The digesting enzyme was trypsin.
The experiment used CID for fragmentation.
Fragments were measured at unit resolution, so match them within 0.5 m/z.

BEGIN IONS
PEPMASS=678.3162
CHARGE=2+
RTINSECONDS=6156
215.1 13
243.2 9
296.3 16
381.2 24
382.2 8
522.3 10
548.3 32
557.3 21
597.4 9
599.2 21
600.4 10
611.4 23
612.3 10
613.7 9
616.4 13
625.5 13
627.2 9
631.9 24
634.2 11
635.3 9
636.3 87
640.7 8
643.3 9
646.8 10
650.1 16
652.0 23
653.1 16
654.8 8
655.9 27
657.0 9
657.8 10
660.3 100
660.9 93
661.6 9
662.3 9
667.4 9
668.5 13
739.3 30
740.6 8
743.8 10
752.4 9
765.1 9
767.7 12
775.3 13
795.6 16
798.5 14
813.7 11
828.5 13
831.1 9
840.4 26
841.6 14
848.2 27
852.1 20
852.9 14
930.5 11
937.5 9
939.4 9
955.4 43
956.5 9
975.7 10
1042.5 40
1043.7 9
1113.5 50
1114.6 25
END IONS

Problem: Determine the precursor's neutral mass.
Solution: Taking the proton mass 1.00728 off the m/z and then multiplying by 2 gives 1354.618 Da.

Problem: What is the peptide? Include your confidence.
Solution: EIASDTQTEFSK 0.99

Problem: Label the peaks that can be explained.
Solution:
- 1113.5: y10
- 955.4: y8
- 1042.5: y9
- 548.3: y10-H2O++
- 739.3: y6
- 840.4: y7
- 1114.6: y10 M+1
- 381.2: y3
- 611.4: y5
- 557.3: y10++
- 599.2: b6-H2O
- 841.6: y7 M+1
- 215.1: a2
- 600.4: b6-H2O M+1
- 612.3: y5 M+1
- 956.5: y8 M+1
- 243.2: b2
- 382.2: y3 M+1

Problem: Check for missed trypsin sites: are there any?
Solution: Zero.